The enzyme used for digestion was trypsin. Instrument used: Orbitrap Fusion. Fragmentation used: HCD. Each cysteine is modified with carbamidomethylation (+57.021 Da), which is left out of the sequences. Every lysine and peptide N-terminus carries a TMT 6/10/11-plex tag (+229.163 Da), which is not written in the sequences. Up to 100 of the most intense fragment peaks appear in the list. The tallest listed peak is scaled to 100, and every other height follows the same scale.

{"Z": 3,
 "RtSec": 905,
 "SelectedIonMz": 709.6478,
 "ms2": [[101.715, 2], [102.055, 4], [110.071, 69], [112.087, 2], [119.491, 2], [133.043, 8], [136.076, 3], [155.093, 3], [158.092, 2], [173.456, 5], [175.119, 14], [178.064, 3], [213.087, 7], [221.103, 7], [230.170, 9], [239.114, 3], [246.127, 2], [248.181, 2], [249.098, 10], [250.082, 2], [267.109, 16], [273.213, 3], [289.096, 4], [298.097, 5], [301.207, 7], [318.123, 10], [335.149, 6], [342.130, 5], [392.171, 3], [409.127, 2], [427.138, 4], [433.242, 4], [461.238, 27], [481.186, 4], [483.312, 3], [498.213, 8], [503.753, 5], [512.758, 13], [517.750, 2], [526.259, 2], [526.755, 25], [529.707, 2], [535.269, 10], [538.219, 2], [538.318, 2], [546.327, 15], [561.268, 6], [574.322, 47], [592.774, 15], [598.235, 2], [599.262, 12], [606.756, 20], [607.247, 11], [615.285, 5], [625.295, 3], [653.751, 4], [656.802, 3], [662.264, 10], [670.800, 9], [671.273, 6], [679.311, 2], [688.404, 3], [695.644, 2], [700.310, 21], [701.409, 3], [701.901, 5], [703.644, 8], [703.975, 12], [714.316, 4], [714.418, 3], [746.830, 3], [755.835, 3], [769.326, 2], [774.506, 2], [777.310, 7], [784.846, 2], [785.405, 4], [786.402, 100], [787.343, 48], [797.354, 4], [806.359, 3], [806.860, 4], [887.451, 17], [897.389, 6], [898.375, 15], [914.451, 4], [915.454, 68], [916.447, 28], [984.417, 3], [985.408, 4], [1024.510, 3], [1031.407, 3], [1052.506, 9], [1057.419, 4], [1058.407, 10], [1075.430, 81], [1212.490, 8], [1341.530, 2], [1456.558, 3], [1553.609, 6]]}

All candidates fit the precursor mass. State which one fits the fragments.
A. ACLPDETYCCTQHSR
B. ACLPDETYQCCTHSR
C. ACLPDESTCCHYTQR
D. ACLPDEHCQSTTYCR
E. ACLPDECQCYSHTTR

Best fit: D
The counts of b and y ions that match are 13 for A, 13 for B, 13 for C, 22 for D and 13 for E.

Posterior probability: 0.99
Matched peaks: y1 175.119 | y2 335.149 | y3 498.213 | y4 599.262 | y5 700.310 | y6 787.343 | y8 1075.430 | y8^2 538.219 | y9 1212.490 | y10 1341.530 | y10^2 671.273 | y11 1456.558 | y12 1553.609 | y12^2 777.310 | b1 301.207 | b2 461.238 | b3 574.322 | b5 786.402 | b7 1052.506 | b7^2 526.755 | b9^2 670.800 | b10^2 714.316 | y1-NH3 158.092 | y2-NH3 318.123 | y3-NH3 481.186 | y6-H2O 769.326 | y7-H2O 897.389 | y7-NH3 898.375 | y8-H2O 1057.419 | y8-NH3 1058.407 | y8-NH3^2 529.707 | y9-NH3^2 598.235 | y10-H2O^2 662.264 | b7-H2O^2 517.750 | b11-H2O^2 755.835 | b12-H2O^2 806.359 | a1 273.213 | a2 433.242 | a3 546.327 | a7 1024.510 | precursor-H2O^3 703.644 | precursor-NH3^3 703.975 | PD internal 213.087 | EH-CO internal 239.114 | EH-H2O internal 249.098 | EH internal 267.109 | CQ internal 289.096 | HC internal 298.097 | PDE internal 342.130 | EHC-H2O internal 409.127 | EHC internal 427.138 | immonium E 102.055 | immonium H 110.071 | immonium R-NH3 112.087 | immonium C(cam) 133.043 | immonium Y 136.076 | intact tag 230.170 | b12-H2O^2 iso1 806.860